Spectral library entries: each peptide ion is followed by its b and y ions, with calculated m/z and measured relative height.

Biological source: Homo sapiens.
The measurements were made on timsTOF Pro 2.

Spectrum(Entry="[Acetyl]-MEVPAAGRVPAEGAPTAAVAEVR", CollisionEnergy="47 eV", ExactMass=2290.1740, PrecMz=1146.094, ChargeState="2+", peak_mz=np.array([274.187,474.267,644.373,1041.569,1121.577,1250.620,1338.701]), ab=np.array([999,660,606,375,428,196,178]), assignment=["y2","y4","y6","y11","b11","b12","y14"])

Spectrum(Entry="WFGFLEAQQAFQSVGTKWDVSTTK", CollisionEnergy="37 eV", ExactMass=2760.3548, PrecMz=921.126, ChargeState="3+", peak_mz=np.array([334.155,391.176,535.309,538.245,651.329,955.984,979.467,991.503,1056.024,1056.521,1065.557,1107.526,1112.566,1114.034,1178.563,1186.100,1207.084,1214.611,1221.647,1288.145,1308.679]), ab=np.array([602,999,619,412,571,714,159,936,380,999,380,365,491,174,888,714,174,824,159,745,159]), assignment=["b2","b3","y5","b4","b5","y17^2+","b8","y18^2+","y19^2+","b18^2+","y9","b9","y20^2+","b19^2+","b10","y21^2+","b21^2+","y22^2+","y11","y23^2+","y12"])

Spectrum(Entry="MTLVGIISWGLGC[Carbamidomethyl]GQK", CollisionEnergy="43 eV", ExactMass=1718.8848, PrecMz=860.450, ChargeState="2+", peak_mz=np.array([346.180,445.248,502.269,549.245,662.329,719.350,728.438,992.462,1105.546,1275.651,1374.720]), ab=np.array([454,623,779,337,999,272,506,350,143,661,324]), assignment=["b3","b4","b5","y5","y6","y7","b7","y9","y10","y12","y13"])

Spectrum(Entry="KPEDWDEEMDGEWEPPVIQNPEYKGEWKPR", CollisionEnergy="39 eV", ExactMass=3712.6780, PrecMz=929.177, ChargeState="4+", peak_mz=np.array([400.267,450.756,470.225,532.288,580.732,586.346,656.304,666.756,731.277,766.386,771.331,772.410,824.317,888.838,900.373,920.989,969.515,1029.416,1034.036,1127.076,1160.456,1220.108,1275.483,1332.505,1461.547,1647.627]), ab=np.array([193,99,223,257,114,228,109,287,188,183,119,232,153,188,208,134,999,252,109,321,252,49,218,139,64,114]), assignment=["y3","y7^2+","b4","y8^2+","b9^2+","y4","b5","b11^2+","b12^2+","y12^2+","b6","y6","b13^2+","b14^2+","b7","y15^2+","y16^2+","b8","y17^2+","y18^2+","b9","y20^2+","b10","b11","b12","b13"])

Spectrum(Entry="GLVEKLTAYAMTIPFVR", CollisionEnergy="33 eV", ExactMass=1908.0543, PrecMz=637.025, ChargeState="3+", peak_mz=np.array([421.256,518.309,631.393,640.403,732.440,863.481,975.551,1168.618]), ab=np.array([228,999,254,350,368,210,193,350]), assignment=["y3","y4","y5","b6","y6","y7","b9","y10"])

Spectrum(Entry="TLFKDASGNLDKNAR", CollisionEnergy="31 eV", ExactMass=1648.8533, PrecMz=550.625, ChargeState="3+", peak_mz=np.array([360.199,488.294,523.273,580.786,603.321,605.329,644.834,645.838,716.405,830.448,887.469,974.501,1045.538,1160.565]), ab=np.array([155,676,380,886,999,141,703,718,141,746,605,478,310,183]), assignment=["y3","y4","y10^2+","y11^2+","y5","b5","y12^2+","b12^2+","y6","y7","y8","y9","y10","y11"])